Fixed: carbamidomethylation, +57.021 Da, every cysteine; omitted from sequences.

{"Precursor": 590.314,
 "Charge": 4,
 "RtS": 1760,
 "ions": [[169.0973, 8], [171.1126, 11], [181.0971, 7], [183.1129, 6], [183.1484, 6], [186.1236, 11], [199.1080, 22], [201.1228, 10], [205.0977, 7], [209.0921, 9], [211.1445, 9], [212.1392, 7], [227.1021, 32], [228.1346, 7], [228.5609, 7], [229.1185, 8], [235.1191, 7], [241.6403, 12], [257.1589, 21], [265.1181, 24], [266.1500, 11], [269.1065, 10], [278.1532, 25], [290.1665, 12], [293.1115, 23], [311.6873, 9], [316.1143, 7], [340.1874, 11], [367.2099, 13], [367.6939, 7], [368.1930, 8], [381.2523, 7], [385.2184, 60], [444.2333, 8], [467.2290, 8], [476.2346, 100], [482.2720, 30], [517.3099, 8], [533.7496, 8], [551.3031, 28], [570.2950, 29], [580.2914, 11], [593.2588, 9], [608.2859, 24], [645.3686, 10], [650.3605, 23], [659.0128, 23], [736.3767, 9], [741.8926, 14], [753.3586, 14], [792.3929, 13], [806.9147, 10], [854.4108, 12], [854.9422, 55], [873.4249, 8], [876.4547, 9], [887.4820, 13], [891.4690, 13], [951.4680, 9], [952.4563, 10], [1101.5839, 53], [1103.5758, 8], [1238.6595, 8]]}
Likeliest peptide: AGKQPPAPEIMHPLVAKGEEMK, 99%
Molecular formula: C104H172N28O30S2
Order not shown by the fragments: A1-K3, P8-E9, I10-M11, P13-L14, A16-K17, G18-E20, M21-K22
Interpreted peaks:
ion	m/z
internal PA	169.0973
internal VA	171.1126
internal PL-28	183.1484
internal GK	186.1236
internal PE-28	199.1080
internal PE-18	209.0921
internal PL	211.1445
internal PE	227.1021
internal HP	235.1191
b5^2+	241.6403
b3	257.1589
internal PPA	266.1500
internal MH	269.1065
y2	278.1532
b6^2+	290.1665
internal GEE	316.1143
internal PEI	340.1874
b4-18	367.2099
b4-17	368.1930
internal PLVA	381.2523
b4	385.2184
b5	482.2720
y10^2+	551.3031
y15^3+	570.2950
y5	593.2588
internal PEIMH	608.2859
b7	650.3605
y13^2+	741.8926
y7	792.3929
y15^2+	854.9422
b9	876.4547
y8	891.4690
y10	1101.5839
y11	1238.6595

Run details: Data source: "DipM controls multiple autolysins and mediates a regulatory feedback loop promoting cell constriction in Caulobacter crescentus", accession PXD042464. Species sampled: Caulobacter vibrioides. Experimental condition: strain: NA1000 derivative; material: cells; extract: anti-FLAG co-immunoprecipitation after formaldehyde crosslinking. The peptides come from proteins digested with trypsin. MS instrument: Q Exactive Plus | fragmentation: HCD.